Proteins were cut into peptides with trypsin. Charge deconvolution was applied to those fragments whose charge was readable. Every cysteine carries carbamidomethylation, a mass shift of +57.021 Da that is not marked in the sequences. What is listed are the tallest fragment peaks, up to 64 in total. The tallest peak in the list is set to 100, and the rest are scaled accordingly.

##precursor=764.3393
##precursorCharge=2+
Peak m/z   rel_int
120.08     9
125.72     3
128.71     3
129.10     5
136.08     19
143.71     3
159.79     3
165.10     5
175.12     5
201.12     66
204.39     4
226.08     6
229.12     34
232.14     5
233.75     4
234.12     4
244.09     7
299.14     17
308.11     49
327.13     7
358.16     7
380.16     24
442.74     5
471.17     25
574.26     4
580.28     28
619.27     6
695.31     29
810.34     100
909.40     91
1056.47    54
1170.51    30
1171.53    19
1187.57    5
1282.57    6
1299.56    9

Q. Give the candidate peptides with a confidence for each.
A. DLENFVDDNSFGR - 99%

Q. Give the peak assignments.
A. 810.34 -> y7, 909.40 -> y8, 201.12 -> a2, 1056.47 -> y9, 229.12 -> b2, 1170.51 -> y10, 695.31 -> y6, 580.28 -> y5, 1299.56 -> y11, 120.08 -> Imm-F, 244.09 -> int. EN, 358.16 -> b3, 226.08 -> int. EN-18, 619.27 -> b5, 232.14 -> y2, 175.12 -> y1

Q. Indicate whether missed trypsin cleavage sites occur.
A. None were missed.

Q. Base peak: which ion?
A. m/z 810.34 is y7: the last 7 residues (DDNSFGR), charge 1+.

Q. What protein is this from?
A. 4F2 cell-surface antigen heavy chain-like isoform X1 (LOC113506918, A0A7E5WXJ6, Trichoplusia ni), residues 333 to 345.